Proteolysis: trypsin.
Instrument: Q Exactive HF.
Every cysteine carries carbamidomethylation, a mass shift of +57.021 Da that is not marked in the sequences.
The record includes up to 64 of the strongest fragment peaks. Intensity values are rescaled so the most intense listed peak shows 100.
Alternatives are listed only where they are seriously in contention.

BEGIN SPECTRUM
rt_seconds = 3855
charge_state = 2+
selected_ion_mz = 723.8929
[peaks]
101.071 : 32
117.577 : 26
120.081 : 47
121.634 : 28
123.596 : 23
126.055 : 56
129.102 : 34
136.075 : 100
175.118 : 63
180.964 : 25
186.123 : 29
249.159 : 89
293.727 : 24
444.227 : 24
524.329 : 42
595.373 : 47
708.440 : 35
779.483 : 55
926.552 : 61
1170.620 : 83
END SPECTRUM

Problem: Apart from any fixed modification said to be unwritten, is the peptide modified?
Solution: The answer is no.

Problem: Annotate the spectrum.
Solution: 136.075 Imm-Y, 249.159 a2, 1170.620 y10, 175.118 y1, 926.552 y8, 779.483 y7, 595.373 y5, 120.081 Imm-F, 524.329 y4, 708.440 y6

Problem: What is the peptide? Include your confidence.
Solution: LYDEFALAHVLR (0.99)

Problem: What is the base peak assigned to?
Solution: Ion Imm-Y is the peak at m/z 136.075: the immonium ion of tyrosine.